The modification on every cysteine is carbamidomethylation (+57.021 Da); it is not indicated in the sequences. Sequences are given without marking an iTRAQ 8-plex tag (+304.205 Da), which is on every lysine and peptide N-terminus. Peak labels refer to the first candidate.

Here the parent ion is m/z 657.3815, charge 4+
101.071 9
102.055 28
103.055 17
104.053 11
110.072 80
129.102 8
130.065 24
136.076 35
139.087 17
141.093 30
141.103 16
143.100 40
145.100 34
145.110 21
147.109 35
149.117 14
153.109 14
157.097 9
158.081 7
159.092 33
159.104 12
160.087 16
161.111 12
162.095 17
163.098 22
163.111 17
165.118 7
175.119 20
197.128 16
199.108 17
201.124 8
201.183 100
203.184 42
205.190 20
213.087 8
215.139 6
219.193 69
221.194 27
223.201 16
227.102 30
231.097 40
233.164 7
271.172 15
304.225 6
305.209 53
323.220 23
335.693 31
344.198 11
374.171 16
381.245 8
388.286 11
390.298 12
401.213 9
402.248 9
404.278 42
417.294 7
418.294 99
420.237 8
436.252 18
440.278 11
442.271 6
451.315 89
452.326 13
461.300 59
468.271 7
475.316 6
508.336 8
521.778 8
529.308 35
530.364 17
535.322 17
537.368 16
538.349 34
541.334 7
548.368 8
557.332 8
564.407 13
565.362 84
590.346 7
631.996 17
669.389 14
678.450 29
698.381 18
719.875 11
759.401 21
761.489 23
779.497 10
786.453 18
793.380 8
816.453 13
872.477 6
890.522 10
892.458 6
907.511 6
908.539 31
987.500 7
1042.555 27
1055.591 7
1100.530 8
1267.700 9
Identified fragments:
mz,ion
451.32,y1
538.35,y2
669.39,y3
816.45,y4
1042.56,y6
521.78,y6++
786.45,y8++
418.29,b1
565.36,b2
678.45,b3
779.50,b4
908.54,b5
1055.59,b6
761.49,b4-H2O
890.52,b5-H2O
390.30,a1
537.37,a2
374.17,int(EFP)
102.06,imm E
104.05,imm M
305.21,intact tag
Match: LFITEFPKPEFMSK
Match probability: 99%
Modified residues: only the fixed ones; From protein: 5'-AMP-activated protein kinase subunit gamma-1 (PRKAG1, P54619); Taxon: Homo sapiens; Precursor neutral mass: 2625.497 Da; Order not fixed by the main ion series: P7-K8, P9-E10

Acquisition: Species sampled: Homo sapiens. Conditions of this sample: material: uterosacral ligament connective tissue. Protein cleavage by trypsin. Recorded on Q Exactive.